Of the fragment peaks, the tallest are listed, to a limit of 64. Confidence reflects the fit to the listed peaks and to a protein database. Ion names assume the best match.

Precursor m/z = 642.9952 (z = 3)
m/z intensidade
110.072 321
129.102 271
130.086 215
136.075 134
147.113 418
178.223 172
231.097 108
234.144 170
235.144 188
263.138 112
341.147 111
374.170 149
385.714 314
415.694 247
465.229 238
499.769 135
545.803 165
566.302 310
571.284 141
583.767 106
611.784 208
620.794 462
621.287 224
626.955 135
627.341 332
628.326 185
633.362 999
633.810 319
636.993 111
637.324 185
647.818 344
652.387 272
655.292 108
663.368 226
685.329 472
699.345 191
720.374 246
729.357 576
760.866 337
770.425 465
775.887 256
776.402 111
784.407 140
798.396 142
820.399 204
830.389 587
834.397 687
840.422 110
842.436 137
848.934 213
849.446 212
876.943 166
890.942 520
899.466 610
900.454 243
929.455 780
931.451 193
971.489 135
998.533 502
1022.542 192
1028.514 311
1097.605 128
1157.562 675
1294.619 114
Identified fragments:
ion	m/z
Imm-H	110.072
y1-H2O+	129.102
y1-NH3+	130.086
y1+	147.113
b2+	231.097
internal PEF	374.170
y6++	385.714
b8++	415.694
b9++	465.229
y8++	499.769
y15+++	566.302
y5+	633.362
precursor-H2O+++	636.993
precursor-NH3+++	637.324
b12++	647.818
b7+	699.345
b14++	760.866
y6+	770.425
b8+	830.389
b15++	834.397
y15-NH3++	840.422
y15++	848.934
b16++	890.942
y7+	899.466
b9+	929.455
y8+	998.533
b10+	1028.514
y9+	1097.605
b11+	1157.562
b12+	1294.619
Hits:
  TEARPGSMVVEHPEFLK (confidence 99%)
Modified residues: none
Chemical formula: C85H135N23O26S
Mass error: -1.6 ppm
Explained intensity: 60%
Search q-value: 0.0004
Observed mass: 1925.964 Da
Order not shown by the fragments: T1-E2, A3-S7, P13-E14

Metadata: Digestion protease: trypsin. Acquisition details: instrument Orbitrap Fusion Lumos, fragmentation HCD.